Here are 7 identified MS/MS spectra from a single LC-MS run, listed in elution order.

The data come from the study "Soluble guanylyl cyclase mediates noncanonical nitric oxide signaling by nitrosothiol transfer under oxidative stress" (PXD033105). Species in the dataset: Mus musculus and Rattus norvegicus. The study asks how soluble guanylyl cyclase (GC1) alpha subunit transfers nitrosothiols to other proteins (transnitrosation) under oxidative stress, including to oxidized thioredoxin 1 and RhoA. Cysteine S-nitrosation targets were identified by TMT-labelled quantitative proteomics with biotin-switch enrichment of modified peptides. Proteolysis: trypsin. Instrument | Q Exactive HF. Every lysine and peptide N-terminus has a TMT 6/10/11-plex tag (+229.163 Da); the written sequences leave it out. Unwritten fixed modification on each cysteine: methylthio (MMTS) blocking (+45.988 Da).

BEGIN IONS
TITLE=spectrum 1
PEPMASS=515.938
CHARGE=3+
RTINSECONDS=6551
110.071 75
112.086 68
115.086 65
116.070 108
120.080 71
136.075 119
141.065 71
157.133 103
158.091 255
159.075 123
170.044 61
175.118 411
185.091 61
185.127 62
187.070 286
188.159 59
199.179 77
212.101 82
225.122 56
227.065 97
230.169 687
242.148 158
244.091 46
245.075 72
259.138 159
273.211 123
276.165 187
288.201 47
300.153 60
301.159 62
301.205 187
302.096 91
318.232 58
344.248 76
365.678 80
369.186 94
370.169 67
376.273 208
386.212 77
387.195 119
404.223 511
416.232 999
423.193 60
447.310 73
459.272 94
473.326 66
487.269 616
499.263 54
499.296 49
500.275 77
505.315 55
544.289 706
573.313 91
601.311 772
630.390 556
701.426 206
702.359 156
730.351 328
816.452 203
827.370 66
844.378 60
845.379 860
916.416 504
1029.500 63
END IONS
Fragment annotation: y1 (175.118); y2 (276.165); y3 (404.223); y5 (630.390); y6 (701.426); y7 (816.452); b1 (301.205); b2 (416.232); b3 (487.269); b4 (544.289); b5 (601.311); b6 (730.351); b7 (845.379); b8 (916.416); b9 (1029.500); y1-NH3 (158.091); y2-NH3 (259.138); y3-H2O (386.212); y3-NH3 (387.195); y4-H2O (499.296); y4-NH3 (500.275); b7-H2O (827.370); a1 (273.211); a3 (459.272); a5 (573.313); a6 (702.359); int(AI-CO) (157.133); int(DA-CO) (159.075); int(AI) (185.127); int(DA) (187.070); int(ED-H2O) (227.065); int(LQ) (242.148); int(DAG) (244.091); int(ED) (245.075); int(DAI) (300.153); int(GED) (302.096); immonium R-NH3 (112.086); intact tag (230.169)
Candidate sequences:
1) ADAGGEDAILQTR (very strong, 99%)
Molecular formula: C61[13C]4H109N18[15N]O24; Intensity explained: 84%; Bonds covered: 12 of 12

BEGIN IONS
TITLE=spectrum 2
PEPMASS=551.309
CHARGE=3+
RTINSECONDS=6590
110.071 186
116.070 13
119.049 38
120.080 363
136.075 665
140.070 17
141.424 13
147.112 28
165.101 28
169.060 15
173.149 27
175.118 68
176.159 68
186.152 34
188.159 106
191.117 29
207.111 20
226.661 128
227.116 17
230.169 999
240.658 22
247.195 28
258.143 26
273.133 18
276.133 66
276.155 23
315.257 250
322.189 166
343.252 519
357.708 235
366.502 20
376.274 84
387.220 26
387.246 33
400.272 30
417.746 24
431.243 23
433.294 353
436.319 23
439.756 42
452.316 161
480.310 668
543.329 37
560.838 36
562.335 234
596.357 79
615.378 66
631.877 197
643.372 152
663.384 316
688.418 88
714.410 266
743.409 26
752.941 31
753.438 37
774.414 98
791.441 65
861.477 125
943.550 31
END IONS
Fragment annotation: y1 (376.274); y2 (433.294); y3 (562.335); y4 (663.384); y5 (791.441); b1 (343.252); b2 (480.310); b2++ (240.658); b3 (643.372); b3++ (322.189); b4 (714.410); b4++ (357.708); b5 (861.477); b5++ (431.243); y5-NH3 (774.414); y5-H2O++ (387.220); a1 (315.257); a2 (452.316); a3 (615.378); int(FQ) (276.133); immonium H (110.071); immonium F (120.080); immonium Y (136.075); intact tag (230.169)
Candidate sequences:
1) LHYAFQTEGK (very strong, 99%)
Molecular formula: C71[13C]8H120N16[15N]2O20; Intensity explained: 80%; Bonds covered: 9 of 9

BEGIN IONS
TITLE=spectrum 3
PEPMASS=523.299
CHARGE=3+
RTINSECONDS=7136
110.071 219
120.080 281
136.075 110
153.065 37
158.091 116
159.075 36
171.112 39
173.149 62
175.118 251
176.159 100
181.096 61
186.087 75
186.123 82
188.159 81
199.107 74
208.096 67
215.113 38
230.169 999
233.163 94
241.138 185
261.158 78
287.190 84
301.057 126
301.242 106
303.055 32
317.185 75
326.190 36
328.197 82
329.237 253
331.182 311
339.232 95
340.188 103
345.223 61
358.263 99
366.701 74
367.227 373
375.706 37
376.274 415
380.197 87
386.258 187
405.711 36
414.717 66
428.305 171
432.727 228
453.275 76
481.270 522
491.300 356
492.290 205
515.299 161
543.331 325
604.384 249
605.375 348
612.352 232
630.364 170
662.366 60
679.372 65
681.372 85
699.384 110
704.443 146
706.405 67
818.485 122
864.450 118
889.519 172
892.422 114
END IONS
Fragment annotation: y1 (175.118); y3 (345.223); y4 (492.290); y5 (605.375); y6 (704.443); y7 (818.485); y8 (889.519); b1 (367.227); b2 (481.270); b2++ (241.138); b4 (679.372); b4++ (340.188); b5++ (375.706); b6 (864.450); b6++ (432.727); y1-NH3 (158.091); y2-NH3 (215.113); y3-NH3 (328.197); b4-H2O++ (331.182); b5-H2O++ (366.701); a1 (339.232); a2 (453.275); int(LG) (171.112); int(PT-H2O) (181.096); int(AN) (186.087); int(PT) (199.107); int(LF-CO) (233.163); int(LF) (261.158); immonium H (110.071); immonium F (120.080); intact tag (230.169)
Candidate sequences:
1) HNPTANVLFLGR (very strong, 99%)
Molecular formula: C68[13C]4H115N20[15N]O18; Intensity explained: 57%; Bonds covered: 9 of 11

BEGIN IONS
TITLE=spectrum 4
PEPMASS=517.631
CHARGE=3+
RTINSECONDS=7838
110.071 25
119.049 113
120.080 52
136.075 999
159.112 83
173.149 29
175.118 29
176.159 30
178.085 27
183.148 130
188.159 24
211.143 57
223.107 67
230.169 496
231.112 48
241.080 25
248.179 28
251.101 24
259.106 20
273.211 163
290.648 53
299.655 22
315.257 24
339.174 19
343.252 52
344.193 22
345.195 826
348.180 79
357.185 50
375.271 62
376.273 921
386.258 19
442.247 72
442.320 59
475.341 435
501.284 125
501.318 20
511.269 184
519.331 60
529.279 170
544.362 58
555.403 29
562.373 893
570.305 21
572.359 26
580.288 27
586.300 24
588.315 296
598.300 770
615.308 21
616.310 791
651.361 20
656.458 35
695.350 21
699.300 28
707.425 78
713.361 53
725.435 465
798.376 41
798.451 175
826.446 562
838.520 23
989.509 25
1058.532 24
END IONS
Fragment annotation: y1 (376.273); y2 (475.341); y3 (562.373); y4 (725.435); y5 (838.520); b1 (345.195); b2 (442.247); b3 (529.279); b4 (616.310); b5 (713.361); b6 (826.446); b7 (989.509); y3-H2O (544.362); y4-H2O (707.425); b3-H2O (511.269); b4-H2O (598.300); b5-H2O (695.350); b8-H2O (1058.532); a3 (501.284); a4 (588.315); a6 (798.451); int(PL-CO) (183.148); int(PL) (211.143); int(YS-CO) (223.107); int(YS) (251.101); immonium Y (136.075); intact tag (230.169)
Candidate sequences:
1) DPSSPLYSVK (very strong, 99%)
Molecular formula: C65[13C]8H117N13[15N]2O21; Intensity explained: 85%; Bonds covered: 9 of 9

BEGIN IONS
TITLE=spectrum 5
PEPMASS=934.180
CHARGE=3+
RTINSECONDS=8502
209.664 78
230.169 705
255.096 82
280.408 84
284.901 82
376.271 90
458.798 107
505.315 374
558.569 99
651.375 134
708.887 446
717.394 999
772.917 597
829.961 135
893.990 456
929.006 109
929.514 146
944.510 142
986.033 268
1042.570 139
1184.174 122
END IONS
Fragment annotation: y1 (376.271); y2 (505.315); y4 (717.394); b8++ (651.375); b9++ (708.887); b10++ (772.917); b13++ (929.006); b14++ (986.033); b15++ (1042.570); intact tag (230.169); b13++ iso1 (929.514)
Candidate sequences:
1) KAGTQELDDQIQANLPDEK (strong, 90%)
Molecular formula: C112[13C]12H205N28[15N]3O41; Intensity explained: 74%; Bonds covered: 8 of 18

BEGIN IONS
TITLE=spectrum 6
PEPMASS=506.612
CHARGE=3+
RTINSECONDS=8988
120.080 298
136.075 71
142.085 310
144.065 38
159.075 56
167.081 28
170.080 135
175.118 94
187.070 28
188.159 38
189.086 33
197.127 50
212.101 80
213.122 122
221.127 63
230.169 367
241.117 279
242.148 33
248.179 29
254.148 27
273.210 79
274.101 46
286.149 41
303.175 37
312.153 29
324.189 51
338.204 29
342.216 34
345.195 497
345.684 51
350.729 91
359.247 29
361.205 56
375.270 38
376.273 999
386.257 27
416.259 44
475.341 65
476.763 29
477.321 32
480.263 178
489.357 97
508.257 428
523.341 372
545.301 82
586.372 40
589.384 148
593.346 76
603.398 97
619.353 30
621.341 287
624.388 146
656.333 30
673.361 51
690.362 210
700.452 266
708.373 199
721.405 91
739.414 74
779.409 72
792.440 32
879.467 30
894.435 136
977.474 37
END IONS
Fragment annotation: y1 (376.273); y2 (523.341); y3 (624.388); y4 (739.414); b1 (345.195); b2 (508.257); b3 (621.341); b4 (708.373); b5 (779.409); b6 (894.435); y1-NH3 (359.247); y4-H2O (721.405); y4-H2O++ (361.205); y5-H2O (792.440); y6-H2O (879.467); b4-H2O (690.362); b7-H2O (977.474); a2 (480.263); a3 (593.346); int(SA) (159.075); int(AD) (187.070); int(SAD) (274.101); immonium F (120.080); immonium Y (136.075); intact tag (230.169)
Candidate sequences:
1) DYLSADTFK (very strong, 99%)
Molecular formula: C64[13C]8H110N12[15N]2O21; Intensity explained: 63%; Bonds covered: 8 of 8

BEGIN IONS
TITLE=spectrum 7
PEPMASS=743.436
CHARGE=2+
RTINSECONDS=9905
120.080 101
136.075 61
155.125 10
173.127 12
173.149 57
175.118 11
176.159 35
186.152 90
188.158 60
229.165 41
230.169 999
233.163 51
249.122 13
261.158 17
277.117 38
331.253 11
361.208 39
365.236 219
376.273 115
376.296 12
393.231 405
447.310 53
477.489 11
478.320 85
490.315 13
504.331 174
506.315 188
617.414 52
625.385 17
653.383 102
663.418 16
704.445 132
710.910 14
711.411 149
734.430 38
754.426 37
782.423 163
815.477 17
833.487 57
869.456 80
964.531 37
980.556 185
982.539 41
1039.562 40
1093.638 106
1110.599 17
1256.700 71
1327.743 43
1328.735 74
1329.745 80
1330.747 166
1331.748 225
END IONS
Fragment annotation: y1 (376.273); y2 (447.310); y3 (504.331); y4 (617.414); y5 (704.445); y6 (833.487); y7 (980.556); y8 (1093.638); b1 (393.231); b2 (506.315); b3 (653.383); b4 (782.423); b5 (869.456); b6 (982.539); b7 (1039.562); b8 (1110.599); y6-H2O (815.477); b6-H2O (964.531); a1 (365.236); a2 (478.320); a3 (625.385); a4 (754.426); parent-H2O++ (734.430); int(IF-CO) (233.163); int(FE-CO) (249.122); int(IF) (261.158); int(FE) (277.117); immonium F (120.080); immonium Y (136.075); intact tag (230.169)
Candidate sequences:
1) YIFESIGAK (very strong, 99%)
Molecular formula: C65[13C]8H114N12[15N]2O18; Intensity explained: 75%; Bonds covered: 8 of 8